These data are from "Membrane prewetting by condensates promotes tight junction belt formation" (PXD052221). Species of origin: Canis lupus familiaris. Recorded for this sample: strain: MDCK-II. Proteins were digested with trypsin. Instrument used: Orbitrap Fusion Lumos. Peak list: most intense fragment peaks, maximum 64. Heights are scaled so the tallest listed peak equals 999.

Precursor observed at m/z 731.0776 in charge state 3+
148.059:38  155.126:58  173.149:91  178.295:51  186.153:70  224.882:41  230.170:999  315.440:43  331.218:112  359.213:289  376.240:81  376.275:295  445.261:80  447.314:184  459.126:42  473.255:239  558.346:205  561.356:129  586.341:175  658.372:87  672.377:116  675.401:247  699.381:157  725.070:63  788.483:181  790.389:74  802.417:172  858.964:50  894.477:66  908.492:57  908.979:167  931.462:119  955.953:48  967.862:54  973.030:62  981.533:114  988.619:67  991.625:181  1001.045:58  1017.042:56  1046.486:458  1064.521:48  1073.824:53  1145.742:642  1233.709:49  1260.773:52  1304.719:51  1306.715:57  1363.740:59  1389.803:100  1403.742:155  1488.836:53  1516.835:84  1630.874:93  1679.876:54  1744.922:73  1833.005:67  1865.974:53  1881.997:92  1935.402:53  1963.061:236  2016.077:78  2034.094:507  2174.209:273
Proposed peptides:
1. (tmt)-ENLSEEDK(tmt)LNNAK(tmt) (99%)
Elemental formula: C85[13C]12H162N21[15N]3O32; Calculated mass: 2190.2101 Da; Precursor mass error: +0.4 ppm; Bond coverage: 11 of 12; Source protein: Plastin 1 (PLS1, A0A8C0QPI6); Residues: 592-604; Observed mass: 2190.211 Da; Order not fixed by the main ion series: S4-E5
Peak assignments: 230.170 -> whole tag, 331.218 -> a1, 359.213 -> b1, 376.275 -> y1, 445.261 -> a2, 447.314 -> y2, 473.255 -> b2, 558.346 -> a3, 561.356 -> y3, 586.341 -> b3, 658.372 -> y4-NH3, 675.401 -> y4, 725.070 -> p-H2O^3, 788.483 -> y5, 802.417 -> b5, 931.462 -> b6, 1046.486 -> b7, 1145.742 -> y6, 1260.773 -> y7, 1389.803 -> y8, 1403.742 -> b8, 1488.836 -> a9, 1516.835 -> b9, 1630.874 -> b10, 1744.922 -> b11, 1833.005 -> y12